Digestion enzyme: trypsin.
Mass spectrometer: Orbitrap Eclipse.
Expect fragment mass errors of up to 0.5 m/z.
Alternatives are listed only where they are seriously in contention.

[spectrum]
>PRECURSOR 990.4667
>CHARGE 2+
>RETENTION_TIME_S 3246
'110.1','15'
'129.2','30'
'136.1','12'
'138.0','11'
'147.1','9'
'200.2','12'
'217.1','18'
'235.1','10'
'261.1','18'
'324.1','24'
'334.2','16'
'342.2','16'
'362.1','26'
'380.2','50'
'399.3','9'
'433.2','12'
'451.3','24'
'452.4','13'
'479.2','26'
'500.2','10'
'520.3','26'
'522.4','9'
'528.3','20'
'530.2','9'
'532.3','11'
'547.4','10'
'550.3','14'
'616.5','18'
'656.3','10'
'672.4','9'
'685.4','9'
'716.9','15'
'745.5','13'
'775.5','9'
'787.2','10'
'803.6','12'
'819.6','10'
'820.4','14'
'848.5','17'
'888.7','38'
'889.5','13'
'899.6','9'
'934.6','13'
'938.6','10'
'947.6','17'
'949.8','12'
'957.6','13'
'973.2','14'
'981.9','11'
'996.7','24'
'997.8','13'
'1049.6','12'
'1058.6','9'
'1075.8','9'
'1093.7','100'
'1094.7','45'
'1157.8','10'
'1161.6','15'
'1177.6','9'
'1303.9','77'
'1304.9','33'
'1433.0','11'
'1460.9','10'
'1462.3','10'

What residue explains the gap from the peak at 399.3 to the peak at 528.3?
The gap equals 129.0 and corresponds to glutamate (E), which has a residue mass of 129.0.

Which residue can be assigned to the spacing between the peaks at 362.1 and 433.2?
The peaks are 71.1 apart, matching alanine (A) with residue mass 71.0.

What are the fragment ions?
mz,ion
110.1,Imm-H
129.2,y1-18
147.1,y1
261.1,y3
324.1,b3-18
342.2,b3
362.1,y4
399.3,b4
433.2,y5
500.2,a5
520.3,y6
528.3,b5
656.3,b6
888.7,y16^2
934.6,y9
1049.6,y10
1161.6,b10
1177.6,y11

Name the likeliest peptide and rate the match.
GFHGEQFKDDWLSATGGK
Confidence: 99%

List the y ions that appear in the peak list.
y1, y3, y4, y5, y6, y9, y10, y11 and y16.

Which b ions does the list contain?
b3, b4, b5, b6 and b10.